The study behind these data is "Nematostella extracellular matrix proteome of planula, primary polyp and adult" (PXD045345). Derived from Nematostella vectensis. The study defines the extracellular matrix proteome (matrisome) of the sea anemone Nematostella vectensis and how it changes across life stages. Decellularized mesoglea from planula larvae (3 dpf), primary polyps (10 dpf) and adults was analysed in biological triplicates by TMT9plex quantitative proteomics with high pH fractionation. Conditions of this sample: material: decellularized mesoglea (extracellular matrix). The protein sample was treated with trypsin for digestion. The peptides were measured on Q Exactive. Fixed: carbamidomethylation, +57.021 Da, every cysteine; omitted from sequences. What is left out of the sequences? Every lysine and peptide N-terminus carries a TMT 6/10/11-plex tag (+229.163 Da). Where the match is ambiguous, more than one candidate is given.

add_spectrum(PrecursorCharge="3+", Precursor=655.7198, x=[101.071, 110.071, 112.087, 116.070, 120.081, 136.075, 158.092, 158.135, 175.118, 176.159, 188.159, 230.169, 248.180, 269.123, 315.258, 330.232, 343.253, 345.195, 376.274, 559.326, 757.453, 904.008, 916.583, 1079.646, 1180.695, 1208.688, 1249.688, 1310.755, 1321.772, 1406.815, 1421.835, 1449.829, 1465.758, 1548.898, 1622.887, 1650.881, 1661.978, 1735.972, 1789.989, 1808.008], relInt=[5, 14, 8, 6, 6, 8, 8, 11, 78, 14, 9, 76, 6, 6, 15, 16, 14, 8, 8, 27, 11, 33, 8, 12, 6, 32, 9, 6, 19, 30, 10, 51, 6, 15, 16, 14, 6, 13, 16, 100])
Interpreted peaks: 175.118: y1 +R; 757.453: y6; 1406.815: y9 +KYE; 1622.887: y11 +TD; 343.253: b1 +I; 559.326: b3 +TD; 916.583: b4 +K; 1079.646: b5 +Y; 1208.688: b6 +E; 1321.772: b7 +L; 1449.829: b8 +Q; 1548.898: b9 +V; 1661.978: b10 +L; 158.092: y1-NH3; 315.258: a1; 1180.695: a6; 1421.835: a8; 101.071: immonium Q; 112.087: immonium R-NH3; 136.075: immonium Y; 230.169: tag ion
Proposed sequence: ITDKYELQVLER 99%
Molecular formula: C83[13C]8H151N19[15N]2O26; Calculated monoisotopic mass: 1964.1348 Da; Precursor mass error: +1.4 ppm; Share of listed intensity explained: 60%; Backbone bonds with an ion: 10 of 11; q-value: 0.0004; Source protein: Acyl-coenzyme A oxidase (NEMVEDRAFT_v1g235541, A7SJ50); Residues: 79-90; Species: Nematostella vectensis